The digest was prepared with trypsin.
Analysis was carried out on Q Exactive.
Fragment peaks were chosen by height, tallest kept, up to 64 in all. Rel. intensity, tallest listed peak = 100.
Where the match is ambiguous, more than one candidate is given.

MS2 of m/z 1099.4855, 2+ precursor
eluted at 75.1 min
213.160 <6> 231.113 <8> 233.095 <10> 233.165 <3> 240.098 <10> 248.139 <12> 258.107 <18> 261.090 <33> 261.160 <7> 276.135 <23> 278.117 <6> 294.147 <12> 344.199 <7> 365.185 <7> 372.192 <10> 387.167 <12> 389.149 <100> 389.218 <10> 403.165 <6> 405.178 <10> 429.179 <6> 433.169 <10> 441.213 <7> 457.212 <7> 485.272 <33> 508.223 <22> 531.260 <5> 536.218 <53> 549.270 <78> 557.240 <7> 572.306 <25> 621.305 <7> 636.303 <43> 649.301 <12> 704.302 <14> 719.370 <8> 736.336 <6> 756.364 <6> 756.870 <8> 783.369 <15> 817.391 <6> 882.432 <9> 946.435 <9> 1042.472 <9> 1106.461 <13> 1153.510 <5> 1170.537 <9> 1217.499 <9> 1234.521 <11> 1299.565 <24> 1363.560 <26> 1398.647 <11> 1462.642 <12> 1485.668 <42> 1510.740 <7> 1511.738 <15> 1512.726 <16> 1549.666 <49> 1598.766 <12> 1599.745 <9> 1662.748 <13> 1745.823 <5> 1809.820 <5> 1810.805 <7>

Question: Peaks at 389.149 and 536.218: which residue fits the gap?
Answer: It works out to 147.069, which fits phenylalanine (F) (residue mass 147.068).

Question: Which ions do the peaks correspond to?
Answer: 233.095 (a2) | 233.165 (int FI-CO) | 240.098 (int EQ-H2O) | 258.107 (int EQ) | 261.090 (b2) | 261.160 (int FI) | 276.135 (y2-H2O) | 294.147 (y2) | 365.185 (y3) | 387.167 (int EQF-H2O) | 389.149 (b3) | 389.218 (int QFI) | 403.165 (int PSAM[Oxidation]) | 405.178 (int EQF) | 485.272 (y5-CH4SO) | 508.223 (a4) | 531.260 (y5-H2O) | 536.218 (b4) | 549.270 (y5) | 572.306 (y6-CH4SO) | 621.305 (a5) | 636.303 (y6) | 649.301 (b5) | 719.370 (y7-CH4SO) | 736.336 (b6) | 783.369 (y7) | 817.391 (b7-H2O) | 882.432 (y8-CH4SO) | 946.435 (y8) | 1042.472 (y9-CH4SO) | 1106.461 (y9) | 1217.499 (y10-NH3) | 1234.521 (y10) | 1299.565 (y11-CH4SO) | 1363.560 (y11) | 1462.642 (y12) | 1485.668 (y13-CH4SO) | 1549.666 (y13) | 1662.748 (y14) | 1745.823 (y15-CH4SO) | 1809.820 (y15)

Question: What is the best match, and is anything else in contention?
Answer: MEQFISVEQC[Carbamidomethyl]YFSPSAM[Oxidation]K
How sure: 0.99

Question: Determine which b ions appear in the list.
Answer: b2, b3, b4, b5 and b6.

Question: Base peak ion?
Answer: Ion b3 is the peak at m/z 389.149: the first 3 residues (MEQ), charge 1+.

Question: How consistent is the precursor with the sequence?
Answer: With a calculated m/z of 1099.4838, the error comes to +1.6 ppm.